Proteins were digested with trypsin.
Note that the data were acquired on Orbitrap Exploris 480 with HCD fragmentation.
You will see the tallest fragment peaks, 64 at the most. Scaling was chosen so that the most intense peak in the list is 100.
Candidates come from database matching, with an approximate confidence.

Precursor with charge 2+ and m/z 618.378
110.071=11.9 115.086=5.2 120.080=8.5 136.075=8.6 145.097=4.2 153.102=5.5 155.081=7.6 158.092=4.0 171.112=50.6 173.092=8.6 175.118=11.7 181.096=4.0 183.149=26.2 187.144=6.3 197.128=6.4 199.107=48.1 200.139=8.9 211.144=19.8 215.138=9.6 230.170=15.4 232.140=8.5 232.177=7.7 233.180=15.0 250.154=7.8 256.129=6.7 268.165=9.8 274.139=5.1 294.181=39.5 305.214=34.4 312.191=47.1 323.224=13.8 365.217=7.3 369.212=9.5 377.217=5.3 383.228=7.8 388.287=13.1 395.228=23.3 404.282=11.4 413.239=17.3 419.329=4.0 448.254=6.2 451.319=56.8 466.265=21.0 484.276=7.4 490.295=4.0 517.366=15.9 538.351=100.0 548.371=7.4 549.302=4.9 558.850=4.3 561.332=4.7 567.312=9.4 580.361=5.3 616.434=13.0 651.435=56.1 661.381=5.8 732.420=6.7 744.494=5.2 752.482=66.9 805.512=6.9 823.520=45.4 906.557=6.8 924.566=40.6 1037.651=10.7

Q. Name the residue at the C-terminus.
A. K, lysine.

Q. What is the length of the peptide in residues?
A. The peptide is 9 residues long.

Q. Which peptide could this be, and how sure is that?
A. TPLTATLSK[TMTpro] (prob. 98%)

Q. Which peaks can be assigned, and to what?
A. 451.319 y1, 538.351 y2, 651.435 y3, 752.482 y4, 823.520 y5, 924.566 y6, 1037.651 y7, 199.107 b2, 312.191 b3, 413.239 b4, 484.276 b5, 805.512 y5-H2O, 906.557 y6-H2O, 558.850 y8-H2O++, 181.096 b2-H2O, 294.181 b3-H2O, 395.228 b4-H2O, 466.265 b5-H2O, 567.312 b6-H2O, 171.112 a2, 145.097 int TA-CO, 155.081 int TA-H2O, 173.092 int TA, 183.149 int PL-CO, 187.144 int LT-CO, 197.128 int LT-H2O, 211.144 int PL, 215.138 int LT, 256.129 int TAT-H2O, 274.139 int TAT, 383.228 int PLTA, 305.214 cleaved tag